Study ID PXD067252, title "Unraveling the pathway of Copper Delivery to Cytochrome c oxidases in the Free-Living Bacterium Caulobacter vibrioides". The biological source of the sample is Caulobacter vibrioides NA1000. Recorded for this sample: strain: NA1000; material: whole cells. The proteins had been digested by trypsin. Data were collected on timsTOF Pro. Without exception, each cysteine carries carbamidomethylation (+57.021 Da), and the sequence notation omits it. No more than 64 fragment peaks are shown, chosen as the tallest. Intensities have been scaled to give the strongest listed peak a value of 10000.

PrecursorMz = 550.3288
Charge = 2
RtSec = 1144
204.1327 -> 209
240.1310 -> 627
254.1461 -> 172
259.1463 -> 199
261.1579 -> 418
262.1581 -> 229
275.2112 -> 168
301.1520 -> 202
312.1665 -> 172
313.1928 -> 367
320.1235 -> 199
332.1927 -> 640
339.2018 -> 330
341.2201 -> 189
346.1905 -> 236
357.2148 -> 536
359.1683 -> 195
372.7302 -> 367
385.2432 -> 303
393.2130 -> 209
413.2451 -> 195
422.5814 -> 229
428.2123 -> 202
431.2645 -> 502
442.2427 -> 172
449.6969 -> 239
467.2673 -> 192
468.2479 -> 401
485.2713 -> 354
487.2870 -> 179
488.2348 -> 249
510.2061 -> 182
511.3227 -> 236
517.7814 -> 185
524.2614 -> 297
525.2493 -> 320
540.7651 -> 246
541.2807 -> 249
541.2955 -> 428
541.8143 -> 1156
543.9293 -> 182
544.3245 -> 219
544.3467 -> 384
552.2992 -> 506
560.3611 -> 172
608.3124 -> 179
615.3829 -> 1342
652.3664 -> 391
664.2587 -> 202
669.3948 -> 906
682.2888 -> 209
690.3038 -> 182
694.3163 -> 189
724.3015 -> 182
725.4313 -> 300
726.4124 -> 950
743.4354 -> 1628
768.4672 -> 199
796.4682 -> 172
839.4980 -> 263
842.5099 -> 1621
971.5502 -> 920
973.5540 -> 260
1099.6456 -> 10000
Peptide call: KEVQALVAGGK
Assignment confidence: confident, 99%
Modified residues: none | Molecular formula: C48H86N14O15 | Explained intensity: 73% | Precursor neutral mass: 1098.643 Da | Order taken from the database: G10-K11
Peak annotations: 204.1327 y2, 240.1310 b2-H2O, 261.1579 y3, 332.1927 y4, 339.2018 b3-H2O, 341.2201 int. LVAG, 357.2148 b3, 413.2451 y9-NH3^2+, 428.2123 int. EVQA, 431.2645 y5, 467.2673 b4-H2O, 468.2479 b4-NH3, 485.2713 b4, 541.8143 p-NH3^2+, 544.3467 y6, 615.3829 y7, 652.3664 b6-NH3, 669.3948 b6, 726.4124 y8-NH3, 743.4354 y8, 768.4672 b7, 839.4980 b8, 842.5099 y9, 971.5502 y10, 1099.6456 p